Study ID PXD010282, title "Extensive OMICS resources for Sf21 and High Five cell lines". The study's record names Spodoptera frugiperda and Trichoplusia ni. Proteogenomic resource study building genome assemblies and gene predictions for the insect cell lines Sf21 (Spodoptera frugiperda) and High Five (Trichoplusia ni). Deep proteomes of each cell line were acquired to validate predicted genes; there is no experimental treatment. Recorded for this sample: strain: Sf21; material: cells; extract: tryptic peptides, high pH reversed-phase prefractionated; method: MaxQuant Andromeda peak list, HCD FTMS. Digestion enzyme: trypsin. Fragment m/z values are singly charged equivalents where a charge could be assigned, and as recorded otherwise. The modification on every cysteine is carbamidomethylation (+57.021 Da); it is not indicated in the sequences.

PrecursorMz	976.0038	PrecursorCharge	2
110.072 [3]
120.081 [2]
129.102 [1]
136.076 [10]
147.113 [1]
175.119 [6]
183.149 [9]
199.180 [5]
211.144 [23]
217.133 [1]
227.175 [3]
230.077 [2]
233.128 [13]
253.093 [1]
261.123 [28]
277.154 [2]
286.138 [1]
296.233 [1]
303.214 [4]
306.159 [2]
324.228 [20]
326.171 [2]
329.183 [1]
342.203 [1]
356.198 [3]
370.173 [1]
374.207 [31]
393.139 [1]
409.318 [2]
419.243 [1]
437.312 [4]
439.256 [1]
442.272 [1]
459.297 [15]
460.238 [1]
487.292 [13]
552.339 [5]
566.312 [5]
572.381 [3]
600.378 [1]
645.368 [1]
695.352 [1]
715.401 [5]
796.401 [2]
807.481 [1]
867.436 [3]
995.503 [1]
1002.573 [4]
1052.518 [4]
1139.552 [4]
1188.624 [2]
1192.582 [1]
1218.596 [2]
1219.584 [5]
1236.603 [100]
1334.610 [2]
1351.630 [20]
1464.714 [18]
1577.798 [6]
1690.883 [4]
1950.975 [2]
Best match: YPLIIDPSGQATEFIMR, 0.99
Mass error: +0.5 ppm | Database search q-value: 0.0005 | Observed mass: 1949.993 Da | Order not shown by the fragments: Y1-P2
Explained peaks:
  120.08 Imm-F
  136.08 Imm-Y
  175.12 y1
  183.15 internal PL-CO
  199.18 internal LI-CO
  211.14 internal PL
  227.18 internal LI
  233.13 a2
  261.12 b2
  306.16 y2
  324.23 internal PLI
  326.17 internal IDP
  342.20 internal IID
  356.20 b3-H2O
  370.17 internal PSGQ
  374.21 b3
  419.24 y3
  437.31 internal PLII
  439.26 internal IIDP
  459.30 a4
  487.29 b4
  552.34 internal PLIID
  566.31 y4
  572.38 a5
  600.38 b5
  695.35 y5
  715.40 b6
  796.40 y6
  867.44 y7
  995.50 y8
  1052.52 y9
  1139.55 y10
  1218.60 y11-H2O
  1219.58 y11-NH3
  1236.60 y11
  1334.61 y12-NH3
  1351.63 y12
  1464.71 y13
  1577.80 y14
  1690.88 y15